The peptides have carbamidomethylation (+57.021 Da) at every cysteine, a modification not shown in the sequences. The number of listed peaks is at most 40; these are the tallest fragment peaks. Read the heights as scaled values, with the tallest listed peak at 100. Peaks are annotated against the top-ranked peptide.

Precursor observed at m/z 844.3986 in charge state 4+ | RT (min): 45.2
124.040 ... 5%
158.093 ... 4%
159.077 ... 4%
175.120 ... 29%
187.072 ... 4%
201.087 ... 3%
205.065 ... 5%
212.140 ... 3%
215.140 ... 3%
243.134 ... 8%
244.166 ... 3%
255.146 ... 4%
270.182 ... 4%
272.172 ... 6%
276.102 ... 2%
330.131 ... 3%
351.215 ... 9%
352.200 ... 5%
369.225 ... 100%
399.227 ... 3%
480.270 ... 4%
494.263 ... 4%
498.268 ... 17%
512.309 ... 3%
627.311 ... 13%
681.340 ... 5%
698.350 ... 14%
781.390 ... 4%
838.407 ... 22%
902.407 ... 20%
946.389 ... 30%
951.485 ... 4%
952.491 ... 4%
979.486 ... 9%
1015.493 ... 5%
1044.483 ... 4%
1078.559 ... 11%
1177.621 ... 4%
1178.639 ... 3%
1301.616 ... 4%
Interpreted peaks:
- y1 +R, 175.120
- y2 +P, 272.172
- y3 +P, 369.225
- y4 +E, 498.268
- y5 +E, 627.311
- y6 +A, 698.350
- y8 +GM[Oxidation], 902.407
- y9 +L, 1015.493
- b2 +DA, 187.072
- b9, 946.389
- y1-NH3, 158.093
- y2-NH3, 255.146
- y3-H2O, 351.215
- y3-NH3, 352.200
- y7-CH4SO, 781.390
- y8-CH4SO, 838.407
- a2, 159.077
- internal-AE, 201.087
- internal-GM[Oxidation], 205.065
- internal-GM[Oxidation]A, 276.102
- internal-AEE, 330.131
Top candidate: DASSQEGRDPGRPFESSGEVSALLGM[Oxidation]AEEPPR (confidence 90%)
Mods: oxidation on M26; Elemental formula: C139H220N42O54S; Precursor mass error: +5.1 ppm; Source protein: Dynein axonemal assembly factor 8 (DNAAF8, Q8IYS4); Position in protein: 114-145; Organism: Homo sapiens; Observed mass: 3373.565 Da; Order taken from the database: D1-A2, S3-D9, P10-L23, G25-M26

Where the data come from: Source organism: Homo sapiens. Proteins were proteolysed with trypsin. Fragment ions were generated by HCD.